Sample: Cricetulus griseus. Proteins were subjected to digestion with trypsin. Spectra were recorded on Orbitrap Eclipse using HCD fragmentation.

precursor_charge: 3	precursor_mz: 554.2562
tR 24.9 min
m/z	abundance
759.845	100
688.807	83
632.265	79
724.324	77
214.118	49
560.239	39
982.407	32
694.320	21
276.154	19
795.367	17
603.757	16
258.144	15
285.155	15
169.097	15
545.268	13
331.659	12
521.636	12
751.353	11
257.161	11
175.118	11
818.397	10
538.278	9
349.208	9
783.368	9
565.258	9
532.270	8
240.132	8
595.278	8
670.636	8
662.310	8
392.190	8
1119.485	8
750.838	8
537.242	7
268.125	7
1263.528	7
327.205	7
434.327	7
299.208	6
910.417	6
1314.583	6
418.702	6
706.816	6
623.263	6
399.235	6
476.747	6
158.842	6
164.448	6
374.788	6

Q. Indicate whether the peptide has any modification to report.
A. The answer is yes: carbamidomethylation on C11.

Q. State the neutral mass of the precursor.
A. Neutral mass: 1659.747 Da; formula: (m/z − 1.00728) × 3.

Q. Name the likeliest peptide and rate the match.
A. AAAALGSHGSC(+57.02)SSEVEK
Est. probability: 0.99

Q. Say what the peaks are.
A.
  759.845 y(15)++
  688.807 y(13)++
  632.265 y(12)++
  724.324 y(14)++
  214.118 b(3)+
  560.239 y(10)++
  982.407 y(9)+
  276.154 y(2)+
  795.367 y(16)++
  603.757 y(11)++
  258.144 y(2)-H2O+
  285.155 b(4)+
  257.161 a(4)+
  1119.485 y(10)+
  750.838 y(15)-H2O++
  1263.528 y(12)+
  623.263 y(12)-H2O++

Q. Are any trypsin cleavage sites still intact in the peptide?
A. No missed cleavages.

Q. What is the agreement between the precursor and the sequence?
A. With a calculated m/z of 554.2580, the error comes to -3.3 ppm.

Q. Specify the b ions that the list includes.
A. b3 and b4.

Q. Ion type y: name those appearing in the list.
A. y2, y9, y10, y11, y12, y13, y14, y15 and y16.